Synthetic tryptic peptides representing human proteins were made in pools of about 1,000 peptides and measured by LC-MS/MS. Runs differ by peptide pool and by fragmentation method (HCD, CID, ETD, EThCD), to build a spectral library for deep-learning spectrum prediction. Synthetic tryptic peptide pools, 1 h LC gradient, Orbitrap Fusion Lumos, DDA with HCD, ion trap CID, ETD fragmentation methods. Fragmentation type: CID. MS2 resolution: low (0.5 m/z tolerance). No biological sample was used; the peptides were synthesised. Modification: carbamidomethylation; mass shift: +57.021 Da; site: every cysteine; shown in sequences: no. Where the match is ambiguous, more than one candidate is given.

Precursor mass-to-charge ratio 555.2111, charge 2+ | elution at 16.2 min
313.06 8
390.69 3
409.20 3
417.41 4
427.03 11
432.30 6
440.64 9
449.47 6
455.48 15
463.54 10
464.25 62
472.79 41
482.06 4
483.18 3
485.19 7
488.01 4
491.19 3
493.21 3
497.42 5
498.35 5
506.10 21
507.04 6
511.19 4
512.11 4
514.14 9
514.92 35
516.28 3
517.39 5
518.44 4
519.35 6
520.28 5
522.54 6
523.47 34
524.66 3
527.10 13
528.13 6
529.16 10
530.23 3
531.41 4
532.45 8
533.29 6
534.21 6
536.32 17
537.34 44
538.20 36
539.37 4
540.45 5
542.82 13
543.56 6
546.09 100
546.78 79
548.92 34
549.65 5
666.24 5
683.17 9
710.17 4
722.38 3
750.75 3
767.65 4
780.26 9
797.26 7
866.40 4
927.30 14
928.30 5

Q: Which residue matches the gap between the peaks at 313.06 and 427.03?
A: The two peaks differ by 113.97; this matches asparagine (N), residue mass 114.04.

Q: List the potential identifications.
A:
1. QCHEQNM[Oxidation]F: 95%

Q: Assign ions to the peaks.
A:
313.06,y2+
427.03,y3+
683.17,b5+
797.26,b6+
472.79,b7++
780.26,b6-NH3+
927.30,b7-NH3+
527.10,a4+
546.09,prec-H2O++
928.30,b7-NH3+ iso1

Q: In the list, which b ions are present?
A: b5, b6 and b7.

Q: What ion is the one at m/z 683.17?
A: Assignment for m/z 683.17: b5+, i.e. the first 5 residues (QCHEQ), charge 1+.

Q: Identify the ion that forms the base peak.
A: At m/z 546.09: prec-H2O++, corresponding to the whole peptide after loss of water.